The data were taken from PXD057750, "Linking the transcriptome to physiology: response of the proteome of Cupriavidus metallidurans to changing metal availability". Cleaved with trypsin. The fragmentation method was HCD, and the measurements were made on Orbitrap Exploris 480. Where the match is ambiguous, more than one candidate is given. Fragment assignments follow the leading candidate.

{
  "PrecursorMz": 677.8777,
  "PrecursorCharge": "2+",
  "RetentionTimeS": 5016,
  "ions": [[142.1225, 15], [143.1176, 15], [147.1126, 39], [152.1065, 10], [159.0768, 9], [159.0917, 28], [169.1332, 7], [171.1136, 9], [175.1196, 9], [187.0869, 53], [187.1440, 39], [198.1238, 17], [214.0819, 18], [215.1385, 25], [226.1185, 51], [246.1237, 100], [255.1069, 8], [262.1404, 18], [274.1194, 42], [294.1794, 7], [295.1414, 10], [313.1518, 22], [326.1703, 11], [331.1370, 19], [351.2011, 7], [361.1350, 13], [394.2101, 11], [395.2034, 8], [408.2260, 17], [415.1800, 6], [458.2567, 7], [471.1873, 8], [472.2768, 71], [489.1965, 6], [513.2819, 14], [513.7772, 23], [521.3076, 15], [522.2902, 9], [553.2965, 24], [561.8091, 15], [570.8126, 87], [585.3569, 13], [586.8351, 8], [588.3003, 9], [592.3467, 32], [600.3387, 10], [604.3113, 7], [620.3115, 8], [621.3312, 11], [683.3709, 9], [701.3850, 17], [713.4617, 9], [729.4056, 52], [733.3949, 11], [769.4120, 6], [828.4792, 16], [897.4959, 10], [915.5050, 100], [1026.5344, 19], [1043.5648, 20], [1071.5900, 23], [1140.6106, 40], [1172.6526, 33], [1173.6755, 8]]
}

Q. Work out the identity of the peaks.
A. 147.1126 [y1+ +K], 294.1794 [y2+ +F], 351.2011 [y3+ +G], 408.2260 [y4+ +G], 521.3076 [y5+ +L], 592.3467 [y6+ +A], 729.4056 [y7+ +H], 828.4792 [y8+ +V], 915.5050 [y9+ +S], 458.2567 [y9++], 1043.5648 [y10+ +Q], 522.2902 [y10++], 1140.6106 [y11+ +P], 570.8126 [y11++], 621.3312 [y12++ +T], 215.1385 [b2+ +LT], 897.4959 [y9-H2O+], 1026.5344 [y10-NH3+], 513.2819 [y10-H2O++], 513.7772 [y10-NH3++], 561.8091 [y11-H2O++], 187.1440 [a2+], 143.1176 [internal-LG-CO], 171.1136 [internal-LG], 198.1238 [internal-PQ-CO], 226.1185 [internal-PQ], 295.1414 [internal-PQS-H2O], 313.1518 [internal-PQS], 395.2034 [internal-SVHA], 620.3115 [internal-PQSVHA]

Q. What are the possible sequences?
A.
1) LTPQSVHALGGFK, 99%

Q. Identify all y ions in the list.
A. y1, y2, y3, y4, y5, y6, y7, y8, y9, y10, y11 and y12.

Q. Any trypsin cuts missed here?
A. Zero missed sites.